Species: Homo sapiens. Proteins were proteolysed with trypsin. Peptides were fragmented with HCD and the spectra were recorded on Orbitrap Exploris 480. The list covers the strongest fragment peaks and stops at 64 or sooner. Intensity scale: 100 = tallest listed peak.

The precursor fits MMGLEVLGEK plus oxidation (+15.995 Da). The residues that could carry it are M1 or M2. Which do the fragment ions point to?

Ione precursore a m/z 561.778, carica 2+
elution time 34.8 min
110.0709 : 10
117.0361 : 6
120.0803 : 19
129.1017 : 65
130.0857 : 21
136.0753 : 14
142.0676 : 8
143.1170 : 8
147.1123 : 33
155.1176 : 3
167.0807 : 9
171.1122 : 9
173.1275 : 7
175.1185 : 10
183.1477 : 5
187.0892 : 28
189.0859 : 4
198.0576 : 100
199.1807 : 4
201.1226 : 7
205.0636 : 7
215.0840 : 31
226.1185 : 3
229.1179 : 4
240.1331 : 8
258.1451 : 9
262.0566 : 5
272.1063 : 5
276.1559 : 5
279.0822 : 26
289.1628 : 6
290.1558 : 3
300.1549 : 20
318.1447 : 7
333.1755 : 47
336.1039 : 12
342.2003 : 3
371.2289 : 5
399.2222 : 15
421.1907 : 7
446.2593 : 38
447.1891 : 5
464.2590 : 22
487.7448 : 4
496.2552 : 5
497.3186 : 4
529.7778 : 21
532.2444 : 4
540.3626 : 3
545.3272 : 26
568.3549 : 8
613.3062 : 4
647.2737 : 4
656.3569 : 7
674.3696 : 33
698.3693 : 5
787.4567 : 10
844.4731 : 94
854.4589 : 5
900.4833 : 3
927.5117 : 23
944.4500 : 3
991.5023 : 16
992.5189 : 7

ion(s): y9++ at 496.2552 and y9+ at 991.5023 | fits: M2 | does not fit: M1. The answer is M2, corresponding to MM(ox)GLEVLGEK.

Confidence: 98%
Annotated peaks: 844.4731 (y8+); 129.1017 (y1-H2O+); 333.1755 (y3+); 446.2593 (y4+); 147.1123 (y1+); 674.3696 (y6+); 215.0840 (b2-CH4SO+); 279.0822 (b2+); 545.3272 (y5+); 927.5117 (y9-CH4SO+); 464.2590 (y9-CH4SO++); 130.0857 (y1-NH3+); 529.7778 (parent-CH4SO++); 300.1549 (internal GLE); 991.5023 (y9+); 399.2222 (internal GLEV); 336.1039 (b3+); 787.4567 (y7+); 171.1122 (internal GL); 258.1451 (y2-H2O+); 143.1170 (internal GL-CO); 205.0636 (internal M(ox)G); 201.1226 (internal EV-CO); 656.3569 (y6-H2O+); 318.1447 (internal M(ox)GL); 447.1891 (internal M(ox)GLE); 272.1063 (b3-CH4SO+); 496.2552 (y9++); 276.1559 (y2+); 487.7448 (y9-NH3++); 229.1179 (internal EV); 342.2003 (internal LEV)